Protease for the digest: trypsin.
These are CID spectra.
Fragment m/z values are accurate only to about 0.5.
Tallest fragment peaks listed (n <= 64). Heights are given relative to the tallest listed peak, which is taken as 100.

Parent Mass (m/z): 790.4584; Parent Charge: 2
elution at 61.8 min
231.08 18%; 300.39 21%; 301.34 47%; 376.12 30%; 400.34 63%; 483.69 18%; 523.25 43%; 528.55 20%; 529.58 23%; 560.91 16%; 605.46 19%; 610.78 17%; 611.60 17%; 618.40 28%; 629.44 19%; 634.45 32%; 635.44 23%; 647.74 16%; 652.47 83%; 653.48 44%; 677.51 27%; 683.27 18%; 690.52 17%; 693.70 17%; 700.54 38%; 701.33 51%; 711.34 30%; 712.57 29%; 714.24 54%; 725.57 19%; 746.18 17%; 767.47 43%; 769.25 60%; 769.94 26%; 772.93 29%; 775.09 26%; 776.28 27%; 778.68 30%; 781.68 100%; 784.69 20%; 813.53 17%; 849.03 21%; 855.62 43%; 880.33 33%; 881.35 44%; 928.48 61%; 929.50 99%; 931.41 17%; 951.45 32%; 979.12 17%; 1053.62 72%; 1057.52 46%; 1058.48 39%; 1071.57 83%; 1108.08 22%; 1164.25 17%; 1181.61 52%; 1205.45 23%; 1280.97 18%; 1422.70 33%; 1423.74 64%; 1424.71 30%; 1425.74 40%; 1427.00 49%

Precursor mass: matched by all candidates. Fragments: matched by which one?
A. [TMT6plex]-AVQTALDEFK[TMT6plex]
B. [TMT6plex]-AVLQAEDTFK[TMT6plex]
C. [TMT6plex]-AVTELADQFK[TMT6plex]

Answer: A ([TMT6plex]-AVQTALDEFK[TMT6plex]).

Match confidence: 0.99
Peak annotations: b1 at 301.34; y1 at 376.12; b2 at 400.34; y2 at 523.25; b3 at 528.55; b4 at 629.44; y3 at 652.47; y3 isotope at 653.48; b5 at 700.54; y4 at 767.47; precursor-H2O++ at 781.68; b6 at 813.53; y5 at 880.33; b7 at 928.48; y6 at 951.45; b8 at 1057.52; b8 isotope at 1058.48